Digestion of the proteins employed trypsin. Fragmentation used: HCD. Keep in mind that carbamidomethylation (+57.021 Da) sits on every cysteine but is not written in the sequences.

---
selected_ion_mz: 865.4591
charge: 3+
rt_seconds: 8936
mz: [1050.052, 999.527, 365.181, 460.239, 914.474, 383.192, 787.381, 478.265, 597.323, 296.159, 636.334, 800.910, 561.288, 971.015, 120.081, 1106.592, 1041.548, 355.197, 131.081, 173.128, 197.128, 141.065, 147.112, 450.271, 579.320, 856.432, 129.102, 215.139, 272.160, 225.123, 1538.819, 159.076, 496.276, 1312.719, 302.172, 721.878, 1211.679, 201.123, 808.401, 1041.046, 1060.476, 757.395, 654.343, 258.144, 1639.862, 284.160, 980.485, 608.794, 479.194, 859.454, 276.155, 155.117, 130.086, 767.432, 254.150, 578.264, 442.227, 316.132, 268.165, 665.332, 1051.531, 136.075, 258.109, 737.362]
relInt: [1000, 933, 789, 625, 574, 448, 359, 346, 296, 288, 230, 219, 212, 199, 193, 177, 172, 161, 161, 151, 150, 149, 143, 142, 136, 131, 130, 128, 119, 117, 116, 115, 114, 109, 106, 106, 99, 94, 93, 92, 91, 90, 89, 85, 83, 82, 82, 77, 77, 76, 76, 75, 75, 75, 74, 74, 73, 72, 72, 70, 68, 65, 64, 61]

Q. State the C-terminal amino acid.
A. The residue is lysine (K).

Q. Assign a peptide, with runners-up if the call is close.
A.
* (pyro)-QIASLTGLVQSALLRGSEPETPSEK | 0.99

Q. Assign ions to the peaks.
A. y1 (147.112) | y2 (276.155) | y4 (460.239) | y5 (561.288) | y7 (787.381) | y10 (1060.476) | y11²⁺ (608.794) | y12²⁺ (665.332) | y13²⁺ (721.878) | y14²⁺ (757.395) | y15²⁺ (800.910) | y17²⁺ (914.474) | y18²⁺ (971.015) | y19²⁺ (999.527) | y20²⁺ (1050.052) | y21²⁺ (1106.592) | b2 (225.123) | b3 (296.159) | b4 (383.192) | b5 (496.276) | b6 (597.323) | b7 (654.343) | b8 (767.432) | y1-H2O (129.102) | y1-NH3 (130.086) | y2-H2O (258.144) | y4-H2O (442.227) | y16-NH3²⁺ (856.432) | y20-H2O²⁺ (1041.046) | b4-H2O (365.181) | b5-H2O (478.265) | b7-H2O (636.334) | a2 (197.128) | a3 (268.165) | a4 (355.197) | precursor-H2O³⁺ (859.454) | internal AS-CO (131.081) | internal AS-H2O (141.065) | internal AS (159.076) | internal SL-CO (173.128) | internal SL (201.123) | internal LT (215.139) | internal IAS-H2O (254.150) | internal IAS (272.160) | internal SLT-H2O (284.160) | internal SLT (302.172) | y20-H2O²⁺ 13C (1041.548)

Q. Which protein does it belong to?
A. SRC kinase signaling inhibitor 1 (SRCIN1, Q9C0H9), residues 576 to 600.

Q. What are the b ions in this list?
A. b2, b3, b4, b5, b6, b7 and b8.

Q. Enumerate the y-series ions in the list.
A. y1, y2, y4, y5, y7, y10, y11, y12, y13, y14, y15, y17, y18, y19, y20 and y21.